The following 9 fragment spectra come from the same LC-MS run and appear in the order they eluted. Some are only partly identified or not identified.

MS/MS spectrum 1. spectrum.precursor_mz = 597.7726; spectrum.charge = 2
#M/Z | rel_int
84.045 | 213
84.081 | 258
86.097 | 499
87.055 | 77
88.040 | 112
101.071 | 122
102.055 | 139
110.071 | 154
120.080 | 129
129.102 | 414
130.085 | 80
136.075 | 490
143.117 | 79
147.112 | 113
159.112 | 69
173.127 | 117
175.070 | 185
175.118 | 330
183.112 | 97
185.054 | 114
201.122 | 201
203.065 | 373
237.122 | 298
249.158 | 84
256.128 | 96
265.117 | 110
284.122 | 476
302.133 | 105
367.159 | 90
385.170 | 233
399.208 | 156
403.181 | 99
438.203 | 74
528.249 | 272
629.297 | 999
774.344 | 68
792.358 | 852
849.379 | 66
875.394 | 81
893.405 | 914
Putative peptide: DSVTYTEH(+15.99)AR, likely, 75%
Fragment ions: y1 at 175.118 | y3 at 399.208 | y4 at 528.249 | y5 at 629.297 | y6 at 792.358 | y7 at 893.405 | b2 at 203.065 | b3 at 302.133 | b4 at 403.181 | y6-H2O at 774.344 | y7-H2O at 875.394 | y7-H2O^2+ at 438.203 | b2-H2O at 185.054 | b3-H2O at 284.122 | b4-H2O at 385.170 | a1 at 88.040 | a2 at 175.070 | VT-CO internal at 173.127 | VT-H2O internal at 183.112 | VT internal at 201.122 | TY-CO internal at 237.122 | TY internal at 265.117 | Imm-E-H2O at 84.045 | Imm-E at 102.055 | Imm-H at 110.071 | Imm-Y at 136.075

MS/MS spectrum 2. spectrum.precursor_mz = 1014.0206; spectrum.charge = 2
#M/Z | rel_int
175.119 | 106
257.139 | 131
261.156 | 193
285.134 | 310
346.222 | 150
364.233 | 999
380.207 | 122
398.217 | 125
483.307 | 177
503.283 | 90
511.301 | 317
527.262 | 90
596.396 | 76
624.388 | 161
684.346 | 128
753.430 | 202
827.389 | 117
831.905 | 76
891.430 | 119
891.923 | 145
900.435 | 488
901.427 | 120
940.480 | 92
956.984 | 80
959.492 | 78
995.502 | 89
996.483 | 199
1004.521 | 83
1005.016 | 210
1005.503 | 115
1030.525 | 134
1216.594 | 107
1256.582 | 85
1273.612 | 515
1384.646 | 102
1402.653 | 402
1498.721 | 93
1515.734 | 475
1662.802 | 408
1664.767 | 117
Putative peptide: LLHFLEGGEAGARGDEINK via the M+1 peak, near certain, 99%
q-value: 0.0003; Residues whose order the peaks leave open: G8-E9, G11-D15, E16-I17
Fragment ions: y2 at 261.156 | y4 at 503.283 | y9 at 959.492 | y10 at 1030.525 | y12 at 1216.594 | y13 at 1273.612 | y14 at 1402.653 | y15 at 1515.734 | y16 at 1662.802 | y16^2+ at 831.905 | y17^2+ at 900.435 | y18^2+ at 956.984 | b3 at 364.233 | b4 at 511.301 | b5 at 624.388 | b6 at 753.430 | b18^2+ at 940.480 | y13-NH3 at 1256.582 | y14-H2O at 1384.646 | y15-NH3 at 1498.721 | y17-H2O^2+ at 891.430 | y17-NH3^2+ at 891.923 | b3-H2O at 346.222 | a4 at 483.307 | precursor-H2O^2+ at 1004.521 | precursor-NH3^2+ at 1005.016 | HF-CO internal at 257.139 | HF internal at 285.134 | LHF internal at 398.217 | HFLE internal at 527.262

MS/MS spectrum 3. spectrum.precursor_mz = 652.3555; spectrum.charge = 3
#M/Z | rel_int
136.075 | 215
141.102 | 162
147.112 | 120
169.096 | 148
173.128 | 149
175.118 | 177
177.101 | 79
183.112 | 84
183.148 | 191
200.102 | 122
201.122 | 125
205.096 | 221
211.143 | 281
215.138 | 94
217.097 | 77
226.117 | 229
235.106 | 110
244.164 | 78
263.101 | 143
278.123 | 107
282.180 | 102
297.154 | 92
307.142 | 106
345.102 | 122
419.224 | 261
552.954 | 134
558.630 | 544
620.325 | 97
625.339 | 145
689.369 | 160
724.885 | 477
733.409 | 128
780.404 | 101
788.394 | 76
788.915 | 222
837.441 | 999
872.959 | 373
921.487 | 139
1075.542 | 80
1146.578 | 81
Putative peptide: LPAPQAQAIIDAAH(+15.99)RPNR, toss-up, 55% or LPAPQAQAIIDAAHRP(+15.99)NR, long shot, 10%
Fragment ions for the first candidate: y1 at 175.118 | y7 at 837.441 | y7^2+ at 419.224 | y11^2+ at 625.339 | y12^2+ at 689.369 | y13^2+ at 724.885 | y14^2+ at 788.915 | y15^3+ at 558.630 | y16^2+ at 872.959 | y17^2+ at 921.487 | b2 at 211.143 | b3 at 282.180 | y14-NH3^2+ at 780.404 | a2 at 183.148 | PA-CO internal at 141.102 | PA internal at 169.096 | QA internal at 200.102 | PQ internal at 226.117 | APQ internal at 297.154

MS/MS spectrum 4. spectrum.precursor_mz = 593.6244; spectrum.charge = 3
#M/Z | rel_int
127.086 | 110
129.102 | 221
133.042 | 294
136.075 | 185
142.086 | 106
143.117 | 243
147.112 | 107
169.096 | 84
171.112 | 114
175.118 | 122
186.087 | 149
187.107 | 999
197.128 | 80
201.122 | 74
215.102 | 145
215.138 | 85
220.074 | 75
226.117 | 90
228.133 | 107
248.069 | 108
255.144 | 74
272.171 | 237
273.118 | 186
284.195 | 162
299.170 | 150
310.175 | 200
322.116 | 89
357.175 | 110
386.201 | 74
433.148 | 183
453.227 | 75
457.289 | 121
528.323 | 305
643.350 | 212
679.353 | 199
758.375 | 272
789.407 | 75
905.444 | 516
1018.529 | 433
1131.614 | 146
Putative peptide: DVC(+57.02)SGQILFDDAGKPR via the M+1 peak, near certain, 99%
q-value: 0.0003; Residues whose order the peaks leave open: D1-V2, C3-Q6, G13-K14
Fragment ions: y1 at 175.118 | y2 at 272.171 | y4 at 457.289 | y5 at 528.323 | y6 at 643.350 | y7 at 758.375 | y8 at 905.444 | y8^2+ at 453.227 | y9 at 1018.529 | y10 at 1131.614 | b2 at 215.102 | y2-NH3 at 255.144 | a2 at 187.107 | GQ internal at 186.087 | C(+57.02)S-CO internal at 220.074 | C(+57.02)S internal at 248.069 | SGQ internal at 273.118 | GQI internal at 299.170 | SGQI internal at 386.201 | C(+57.02)SGQ internal at 433.148 | Imm-C(cam) at 133.042

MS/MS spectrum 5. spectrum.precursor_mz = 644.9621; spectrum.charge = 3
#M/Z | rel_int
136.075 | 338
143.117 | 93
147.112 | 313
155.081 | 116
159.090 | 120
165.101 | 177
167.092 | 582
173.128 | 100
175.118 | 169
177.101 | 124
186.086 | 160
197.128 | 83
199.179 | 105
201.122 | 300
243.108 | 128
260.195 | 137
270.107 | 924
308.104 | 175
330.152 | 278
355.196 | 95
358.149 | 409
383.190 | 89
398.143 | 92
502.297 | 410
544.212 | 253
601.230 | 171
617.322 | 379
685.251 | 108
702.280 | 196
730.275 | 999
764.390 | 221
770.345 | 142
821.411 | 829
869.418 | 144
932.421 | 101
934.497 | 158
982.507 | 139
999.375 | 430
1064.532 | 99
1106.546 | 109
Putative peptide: H(+57.02)YGEGEPGDLGFDGGQLK, toss-up, 40% or (+57.02)-HYGEGEPGDLGFDGGQLK, long shot, 35%
Fragment ions for the first candidate: y1 at 147.112 | y2 at 260.195 | y5 at 502.297 | y6 at 617.322 | y7 at 764.390 | y8 at 821.411 | y9 at 934.497 | y11 at 1106.546 | b2 at 358.149 | b4 at 544.212 | b5 at 601.230 | b6 at 730.275 | b9 at 999.375 | a1 at 167.092 | a2 at 330.152 | a6 at 702.280 | PG internal at 155.081 | GQ internal at 186.086 | GGQ internal at 243.108 | PGD internal at 270.107 | PGDL internal at 383.190 | Imm-Y at 136.075

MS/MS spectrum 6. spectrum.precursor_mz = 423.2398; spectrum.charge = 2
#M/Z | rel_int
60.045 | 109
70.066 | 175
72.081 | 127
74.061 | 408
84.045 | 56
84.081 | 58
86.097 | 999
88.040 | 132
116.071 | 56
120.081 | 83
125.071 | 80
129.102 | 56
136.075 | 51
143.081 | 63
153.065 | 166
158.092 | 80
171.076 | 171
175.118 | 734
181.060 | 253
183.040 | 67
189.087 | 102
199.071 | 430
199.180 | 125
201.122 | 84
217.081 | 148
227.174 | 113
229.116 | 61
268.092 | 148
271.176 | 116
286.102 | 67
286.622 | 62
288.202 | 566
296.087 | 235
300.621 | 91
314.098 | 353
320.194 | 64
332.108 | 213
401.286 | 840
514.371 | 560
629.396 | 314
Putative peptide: (+27.99)-STDLLIR, very likely, 90%
Residues whose order the peaks leave open: S1-T2
Fragment ions: y1 at 175.118 | y2 at 288.202 | y3 at 401.286 | y4 at 514.371 | y5 at 629.396 | b2 at 217.081 | b3 at 332.108 | y1-NH3 at 158.092 | y2-NH3 at 271.176 | b2-H2O at 199.071 | b3-H2O at 314.098 | a1 at 88.040 | a2 at 189.087 | LL-CO internal at 199.180 | DL-CO internal at 201.122 | LL internal at 227.174 | DL internal at 229.116 | Imm-S at 60.045 | Imm-T at 74.061 | Imm-L/I at 86.097

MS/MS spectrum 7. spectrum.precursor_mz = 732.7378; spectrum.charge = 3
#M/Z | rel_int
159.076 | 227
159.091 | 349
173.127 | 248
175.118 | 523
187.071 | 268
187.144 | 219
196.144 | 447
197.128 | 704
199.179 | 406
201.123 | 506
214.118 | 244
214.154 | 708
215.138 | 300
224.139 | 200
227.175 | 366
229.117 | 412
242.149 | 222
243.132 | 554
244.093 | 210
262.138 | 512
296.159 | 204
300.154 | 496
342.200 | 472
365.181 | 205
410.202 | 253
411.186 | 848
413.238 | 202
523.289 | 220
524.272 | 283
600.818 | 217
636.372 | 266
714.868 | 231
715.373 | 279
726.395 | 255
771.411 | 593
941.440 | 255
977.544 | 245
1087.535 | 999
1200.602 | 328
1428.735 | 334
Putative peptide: QLADLIIEVLPTRLDQDDK via the M+1 peak, very likely, 90%
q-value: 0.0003; Residues whose order the peaks leave open: Q1-L2, A3-I6, E8-V9, P11-D17, D18-K19
Fragment ions: y2 at 262.138 | y9 at 1087.535 | y10 at 1200.602 | y10^2+ at 600.818 | y12 at 1428.735 | y12^2+ at 714.868 | y13^2+ at 771.411 | b2 at 242.149 | b2-H2O at 224.139 | b3-NH3 at 296.159 | b4-H2O at 410.202 | b4-NH3 at 411.186 | b5-H2O at 523.289 | b5-NH3 at 524.272 | b6-H2O at 636.372 | a2 at 214.154 | precursor-H2O^3+ at 726.395 | AD-CO internal at 159.076 | AD internal at 187.071 | LI-CO internal at 199.179 | DL-CO internal at 201.123 | IE-CO internal at 215.138 | LI internal at 227.175 | DL internal at 229.117 | IE internal at 243.132 | DQ internal at 244.093 | LAD internal at 300.154 | DLI internal at 342.200 | LADL internal at 413.238 | y12^2+ isotope at 715.373

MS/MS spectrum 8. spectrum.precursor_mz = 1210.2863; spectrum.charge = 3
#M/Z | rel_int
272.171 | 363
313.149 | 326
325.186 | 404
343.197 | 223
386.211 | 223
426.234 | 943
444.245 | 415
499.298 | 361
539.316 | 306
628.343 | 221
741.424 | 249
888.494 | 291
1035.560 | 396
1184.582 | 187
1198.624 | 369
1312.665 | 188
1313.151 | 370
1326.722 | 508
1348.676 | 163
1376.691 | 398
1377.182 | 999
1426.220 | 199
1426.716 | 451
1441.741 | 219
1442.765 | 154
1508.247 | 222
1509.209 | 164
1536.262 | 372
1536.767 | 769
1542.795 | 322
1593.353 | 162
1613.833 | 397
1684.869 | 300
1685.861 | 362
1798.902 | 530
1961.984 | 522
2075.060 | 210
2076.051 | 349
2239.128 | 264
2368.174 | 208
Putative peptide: LTQTIGYVGAGTVEYLYNAATDKYFFLELNPR via the M+1 peak, near certain, 98%
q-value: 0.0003; Residues whose order the peaks leave open: L1-Q3, G6-Y7, G9-A10, G11-Y15, P31-R32
Fragment ions: y2 at 272.171 | y3 at 386.211 | y4 at 499.298 | y5 at 628.343 | y6 at 741.424 | y7 at 888.494 | y8 at 1035.560 | y9 at 1198.624 | y10 at 1326.722 | y11 at 1441.741 | y12 at 1542.795 | y13 at 1613.833 | y14 at 1684.869 | y15 at 1798.902 | y16 at 1961.984 | y17 at 2075.060 | y22^2+ at 1312.665 | y24^2+ at 1376.691 | y25^2+ at 1426.220 | y27^2+ at 1536.262 | b3 at 343.197 | b4 at 444.245 | b3-H2O at 325.186 | b4-H2O at 426.234 | b5-H2O at 539.316 | b15-NH3 at 1536.767 | y24^2+ isotope at 1377.182 | y25^2+ isotope at 1426.716 | y14 isotope at 1685.861 | y17 isotope at 2076.051

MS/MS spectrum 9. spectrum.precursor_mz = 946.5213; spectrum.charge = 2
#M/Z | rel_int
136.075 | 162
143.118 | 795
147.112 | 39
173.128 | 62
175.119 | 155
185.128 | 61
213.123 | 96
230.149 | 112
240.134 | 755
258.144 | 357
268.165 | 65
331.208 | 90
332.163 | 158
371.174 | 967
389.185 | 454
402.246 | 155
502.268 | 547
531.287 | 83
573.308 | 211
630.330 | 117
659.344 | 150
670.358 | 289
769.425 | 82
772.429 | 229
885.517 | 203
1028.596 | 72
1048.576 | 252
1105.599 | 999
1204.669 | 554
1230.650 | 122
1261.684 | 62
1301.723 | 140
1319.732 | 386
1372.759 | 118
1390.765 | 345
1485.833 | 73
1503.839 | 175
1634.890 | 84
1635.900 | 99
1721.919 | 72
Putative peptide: (+57.02)-ISM(+15.99)LAVVGYLIQEAGVR, toss-up, 40%
Fragment ions: y1 at 175.119 | y3 at 331.208 | y4 at 402.246 | y5 at 531.287 | y6 at 659.344 | y7 at 772.429 | y8 at 885.517 | y9 at 1048.576 | y10 at 1105.599 | y11 at 1204.669 | y15 at 1634.890 | y16 at 1721.919 | b2 at 258.144 | b2-H2O at 240.134 | b6-H2O at 670.358 | b7-H2O at 769.425 | a1 at 143.118 | a2 at 230.149 | LA internal at 185.128 | M(+15.99)LA internal at 332.163 | Imm-Y at 136.075 | y15 isotope at 1635.900

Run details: The specimen is from Phaeodactylum tricornutum. Experimental condition: material: cells. The peptides result from digestion with trypsin. MS used: Q Exactive Plus.